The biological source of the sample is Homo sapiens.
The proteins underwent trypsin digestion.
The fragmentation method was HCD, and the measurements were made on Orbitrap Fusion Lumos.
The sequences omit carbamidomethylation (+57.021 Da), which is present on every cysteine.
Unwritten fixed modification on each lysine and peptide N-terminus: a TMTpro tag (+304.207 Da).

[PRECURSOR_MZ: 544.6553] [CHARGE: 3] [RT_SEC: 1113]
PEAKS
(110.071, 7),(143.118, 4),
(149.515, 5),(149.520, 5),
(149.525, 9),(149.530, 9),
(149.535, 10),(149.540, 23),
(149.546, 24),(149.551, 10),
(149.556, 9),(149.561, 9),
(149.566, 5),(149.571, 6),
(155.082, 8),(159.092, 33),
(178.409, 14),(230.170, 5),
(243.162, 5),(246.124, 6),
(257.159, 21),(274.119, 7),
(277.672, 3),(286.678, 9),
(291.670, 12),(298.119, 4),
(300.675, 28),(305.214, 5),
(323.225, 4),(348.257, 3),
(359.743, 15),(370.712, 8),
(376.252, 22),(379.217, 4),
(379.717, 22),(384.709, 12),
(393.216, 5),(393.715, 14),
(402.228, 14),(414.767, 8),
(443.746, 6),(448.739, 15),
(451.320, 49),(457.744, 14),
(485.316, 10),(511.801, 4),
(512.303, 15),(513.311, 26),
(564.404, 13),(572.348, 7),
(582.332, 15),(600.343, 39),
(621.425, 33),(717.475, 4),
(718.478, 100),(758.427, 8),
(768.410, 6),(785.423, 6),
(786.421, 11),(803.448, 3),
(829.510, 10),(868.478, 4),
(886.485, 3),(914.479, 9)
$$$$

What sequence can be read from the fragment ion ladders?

The neutral mass calculated from the precursor m/z 544.6553 and charge 3+ is 1630.944 Da.

y ions: C-terminus first, starting mass water plus a proton (19.018):
y1 451.320: +432.302 = K(+304.21)
y2 564.404: +113.084 = L/I
y3 621.425: +57.021 = G
y4 718.478: +97.053 = P
Subtract the last y ion from the whole peptide (MH+): 913.47 = a gap, left open

Series: b; read from: N-terminus; start: a proton (1.007):
b1 376.252: +375.245 = A with the terminal +304.21
b2 513.311: +137.059 = H
b3 600.343: +87.032 = S
b4 786.421: +186.078 = W
b5 914.479: +128.058 = Q

Assigned peptide AHSWQPGIK, theoretical mass 1630.944 Da. The ladders do not distinguish L from I.

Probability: 0.99
Explained peaks: immonium H (110.071), PG internal (155.082), immonium W (159.092), SW-CO internal (246.124), b2++ (257.159), SW internal (274.119), b3-H2O++ (291.670), b3++ (300.675), tag ion (305.214), a1 (348.257), y4++ (359.743), b1 (376.252), b4-H2O++ (384.709), b4++ (393.715), b5-H2O++ (448.739), y1 (451.320), b5++ (457.744), a2 (485.316), b2 (513.311), y2 (564.404), a3 (572.348), b3-H2O (582.332), b3 (600.343), y3 (621.425), y4 (718.478), a4 (758.427), b4-H2O (768.410), b4 (786.421), y5-NH3 (829.510), a5 (886.485), b5 (914.479)